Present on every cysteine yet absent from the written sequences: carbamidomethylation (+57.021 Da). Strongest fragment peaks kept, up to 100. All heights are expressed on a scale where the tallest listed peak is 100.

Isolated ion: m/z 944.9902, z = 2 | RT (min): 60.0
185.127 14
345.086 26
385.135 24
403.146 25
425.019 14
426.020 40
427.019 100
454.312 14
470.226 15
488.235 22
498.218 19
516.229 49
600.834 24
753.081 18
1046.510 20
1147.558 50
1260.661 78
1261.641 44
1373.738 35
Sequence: EASDIILTDDNFTSIVK[Label:13C(6)15N(2)]
ID confidence: 90%
Alternative assignments: n/a
Monoisotopic mass: 1887.9557 Da
Precursor error: +5.4 ppm
Intensity explained: 53%
Bonds covered: 6 of 16
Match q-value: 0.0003
Neutral mass: 1887.966 Da
Identified fragments:
454.31 → y4
1046.51 → y9
1147.56 → y10 +T
1260.66 → y11 +L
1373.74 → y12 +I
403.15 → b4
516.23 → b5 +I
385.14 → b4-H2O
498.22 → b5-H2O
488.24 → a5

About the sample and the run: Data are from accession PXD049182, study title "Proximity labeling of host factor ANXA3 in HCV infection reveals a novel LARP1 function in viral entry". The sample: organism: Homo sapiens; hepatitis C virus; strain: Huh7.5; material: cell lysate streptavidin pull-down; extract: biotinylated proteins, streptavidin enrichment, in-gel trypsin digest. The peptides result from digestion with trypsin. These are HCD spectra acquired on Q Exactive.